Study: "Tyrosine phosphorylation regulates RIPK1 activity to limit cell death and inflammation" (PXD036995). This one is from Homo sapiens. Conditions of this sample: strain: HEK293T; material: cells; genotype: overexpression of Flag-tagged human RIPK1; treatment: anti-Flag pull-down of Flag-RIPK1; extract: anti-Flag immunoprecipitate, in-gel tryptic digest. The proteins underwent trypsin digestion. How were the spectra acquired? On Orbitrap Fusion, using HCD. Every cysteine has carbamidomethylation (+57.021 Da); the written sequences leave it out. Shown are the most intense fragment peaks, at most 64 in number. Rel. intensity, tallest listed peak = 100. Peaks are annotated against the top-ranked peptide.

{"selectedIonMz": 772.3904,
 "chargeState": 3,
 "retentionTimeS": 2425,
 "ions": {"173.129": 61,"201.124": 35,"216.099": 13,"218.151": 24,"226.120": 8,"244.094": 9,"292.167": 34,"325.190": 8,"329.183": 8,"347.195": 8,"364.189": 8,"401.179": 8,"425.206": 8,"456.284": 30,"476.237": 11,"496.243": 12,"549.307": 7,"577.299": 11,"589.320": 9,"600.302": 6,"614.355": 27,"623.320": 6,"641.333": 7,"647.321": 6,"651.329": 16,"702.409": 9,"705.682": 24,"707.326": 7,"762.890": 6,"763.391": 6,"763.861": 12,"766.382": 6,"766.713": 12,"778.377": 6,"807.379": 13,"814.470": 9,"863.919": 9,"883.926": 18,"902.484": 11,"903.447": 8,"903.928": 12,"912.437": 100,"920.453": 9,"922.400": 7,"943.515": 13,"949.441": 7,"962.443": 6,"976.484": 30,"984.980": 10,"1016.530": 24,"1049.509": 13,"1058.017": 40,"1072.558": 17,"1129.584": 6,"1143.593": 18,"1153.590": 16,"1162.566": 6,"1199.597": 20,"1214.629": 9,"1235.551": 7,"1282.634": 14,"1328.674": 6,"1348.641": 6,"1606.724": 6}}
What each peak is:
218.151: y2 +AK
347.195: y3 +E
476.237: y4 +E
589.320: y5 +L
702.409: y6 +L
902.484: y8 +EA
1016.530: y9 +N
1153.590: y10 +H
577.299: y10++
1282.634: y11 +E
778.377: y13++ +CI
883.926: y15++ +PN
912.437: y16++ +G
976.484: y17++ +K
651.329: y17+++
1058.017: y18++ +Y
705.682: y18+++
201.124: b2 +TV
364.189: b3 +Y
549.307: b5 +KG
1162.566: b10
807.379: b14++
863.919: b15++ +L
920.453: b16++ +L
984.980: b17++ +E
1049.509: b18++ +E
329.183: y3-H2O
903.928: y16-NH3++
173.129: a2
766.382: prec-H2O+++
766.713: prec-NH3+++
216.099: int. NE-CO
244.094: int. NE
292.167: int. YK
Candidate peptides:
#1 TVYKGPNCIEHNEALLEEAK [0.99]
Formula: C100H159N27O34S | Mass error: +9.9 ppm | Bond coverage: 14 of 19 | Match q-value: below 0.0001 | Order not fixed by the main ion series: T1-V2, P6-N7, C8-I9, E13-A14, A19-K20